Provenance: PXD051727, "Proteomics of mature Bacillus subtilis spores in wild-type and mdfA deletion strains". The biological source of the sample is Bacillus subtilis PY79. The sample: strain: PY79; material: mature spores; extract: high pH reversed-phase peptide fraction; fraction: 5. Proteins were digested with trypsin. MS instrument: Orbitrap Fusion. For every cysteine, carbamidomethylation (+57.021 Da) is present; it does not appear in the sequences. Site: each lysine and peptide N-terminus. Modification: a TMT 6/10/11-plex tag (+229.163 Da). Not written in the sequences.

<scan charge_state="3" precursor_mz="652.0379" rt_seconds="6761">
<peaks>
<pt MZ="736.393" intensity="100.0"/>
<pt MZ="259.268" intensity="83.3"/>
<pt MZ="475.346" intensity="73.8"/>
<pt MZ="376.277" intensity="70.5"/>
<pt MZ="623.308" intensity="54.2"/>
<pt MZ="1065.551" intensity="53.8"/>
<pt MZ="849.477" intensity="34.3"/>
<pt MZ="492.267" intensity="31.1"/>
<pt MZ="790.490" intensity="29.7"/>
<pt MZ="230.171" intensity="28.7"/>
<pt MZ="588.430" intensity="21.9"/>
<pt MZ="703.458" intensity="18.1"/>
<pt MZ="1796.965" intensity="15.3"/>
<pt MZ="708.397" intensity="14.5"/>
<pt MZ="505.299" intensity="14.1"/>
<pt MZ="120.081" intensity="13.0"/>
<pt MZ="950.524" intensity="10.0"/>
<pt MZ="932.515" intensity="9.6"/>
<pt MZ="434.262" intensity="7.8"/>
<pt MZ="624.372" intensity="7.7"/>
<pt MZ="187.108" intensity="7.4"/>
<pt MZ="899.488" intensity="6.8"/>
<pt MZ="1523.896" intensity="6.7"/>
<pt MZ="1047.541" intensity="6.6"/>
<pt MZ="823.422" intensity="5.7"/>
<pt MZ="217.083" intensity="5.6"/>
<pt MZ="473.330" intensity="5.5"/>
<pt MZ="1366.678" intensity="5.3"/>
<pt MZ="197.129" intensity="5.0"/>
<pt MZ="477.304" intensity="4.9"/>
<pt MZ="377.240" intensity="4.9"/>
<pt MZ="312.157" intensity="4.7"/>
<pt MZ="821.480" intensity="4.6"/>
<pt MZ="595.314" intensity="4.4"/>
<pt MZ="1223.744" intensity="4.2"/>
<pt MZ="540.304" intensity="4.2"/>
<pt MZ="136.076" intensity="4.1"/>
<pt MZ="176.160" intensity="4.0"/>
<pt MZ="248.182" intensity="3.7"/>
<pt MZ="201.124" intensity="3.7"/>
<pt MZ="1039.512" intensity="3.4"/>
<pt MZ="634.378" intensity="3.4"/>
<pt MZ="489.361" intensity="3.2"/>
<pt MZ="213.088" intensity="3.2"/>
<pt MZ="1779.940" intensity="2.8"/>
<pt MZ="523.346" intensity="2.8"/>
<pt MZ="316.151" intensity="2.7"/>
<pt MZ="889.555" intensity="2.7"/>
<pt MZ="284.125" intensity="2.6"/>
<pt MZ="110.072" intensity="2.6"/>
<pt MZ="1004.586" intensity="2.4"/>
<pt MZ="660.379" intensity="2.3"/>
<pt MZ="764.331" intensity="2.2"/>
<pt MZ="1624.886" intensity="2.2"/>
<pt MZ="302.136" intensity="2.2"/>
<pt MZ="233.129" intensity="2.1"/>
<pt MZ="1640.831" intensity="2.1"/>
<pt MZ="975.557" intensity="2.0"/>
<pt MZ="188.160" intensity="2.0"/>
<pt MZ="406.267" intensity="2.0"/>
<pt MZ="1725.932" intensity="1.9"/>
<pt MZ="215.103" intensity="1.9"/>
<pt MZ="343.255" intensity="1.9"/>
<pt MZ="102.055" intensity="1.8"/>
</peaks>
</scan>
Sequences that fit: {"FDMLLTDVSDIVK": "high"}
Mods: only the fixed ones
Precursor error: +1.0 ppm
Matched intensity: 72%
Backbone bonds with an ion: 12 of 12
Protein match: Aspartate--tRNA(Asp/Asn) ligase (aspS, O32038)
Residues: 295-307
Observed mass: 1953.092 Da
Identified fragments:
| m/z | ion |
|---|---|
| 120.08 | imm. F |
| 187.11 | internal-VS |
| 215.10 | internal-DV |
| 217.08 | internal-TD |
| 230.17 | whole tag |
| 284.13 | internal-DVS-H2O |
| 302.14 | internal-DVS |
| 316.15 | internal-TDV |
| 376.28 | y1+ |
| 377.24 | b1+ |
| 475.35 | y2+ |
| 492.27 | b2+ |
| 588.43 | y3+ |
| 595.31 | a3+ |
| 623.31 | b3+ |
| 703.46 | y4+ |
| 708.40 | a4+ |
| 736.39 | b4+ |
| 790.49 | y5+ |
| 821.48 | a5+ |
| 849.48 | b5+ |
| 889.56 | y6+ |
| 932.52 | b6-H2O+ |
| 950.52 | b6+ |
| 1004.59 | y7+ |
| 1047.54 | b7-H2O+ |
| 1065.55 | b7+ |
| 1366.68 | b10+ |